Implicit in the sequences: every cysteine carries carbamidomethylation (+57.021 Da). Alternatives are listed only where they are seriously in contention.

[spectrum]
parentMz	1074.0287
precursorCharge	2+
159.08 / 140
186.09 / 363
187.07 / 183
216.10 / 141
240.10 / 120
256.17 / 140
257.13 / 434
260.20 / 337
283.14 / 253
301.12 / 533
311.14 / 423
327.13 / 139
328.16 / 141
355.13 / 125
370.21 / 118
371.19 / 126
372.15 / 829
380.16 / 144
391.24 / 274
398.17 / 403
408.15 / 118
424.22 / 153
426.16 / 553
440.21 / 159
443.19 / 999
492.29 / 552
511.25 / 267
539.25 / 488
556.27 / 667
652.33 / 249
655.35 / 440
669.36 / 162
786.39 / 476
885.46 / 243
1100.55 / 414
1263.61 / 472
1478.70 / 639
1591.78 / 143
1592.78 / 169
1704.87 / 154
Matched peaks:
b5: 443.19
b4: 372.15
b6: 556.27
y12: 1478.70
b5-NH3: 426.16
y4: 492.29
b3: 301.12
b6-NH3: 539.25
y6: 786.39
y10: 1263.61
y5: 655.35
int ANA: 257.13
y9: 1100.55
int AN: 186.09
y2: 260.20
y3: 391.24
b7-NH3: 652.33
y7: 885.46
b2: 187.07
y13 13C: 1592.78
b7: 669.36
y14: 1704.87
y13: 1591.78
int SQ: 216.10
int ANAA: 328.16
int AAL: 256.17
a2: 159.08
b4-NH3: 355.13
int NAAL: 370.21
First choice: DANAALLSQYSQVMYTMLK
ID confidence: 99%
Modifications: none; Molecular formula: C94H151N23O30S2; Calculated monoisotopic mass: 2146.0439 Da; Precursor error: -0.5 ppm; Backbone bonds with an ion: 14 of 18; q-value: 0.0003; From protein: Uncharacterized protein (SMACR_05559, A0A8S8ZTV1); Protein positions: 105-123; Organism: Sordaria macrospora; Observed mass: 2146.043 Da

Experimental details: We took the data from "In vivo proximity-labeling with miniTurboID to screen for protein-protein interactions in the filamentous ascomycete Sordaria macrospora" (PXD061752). organism=Sordaria macrospora. Experimental condition: material: mycelium, biotin affinity-enriched proteins; medium: Biomalt maize medium. For digestion, trypsin was used. Note that the instrument was Q Exactive HF. The peak lists were processed by MaxQuant, which moves fragments of known charge to their 1+ m/z.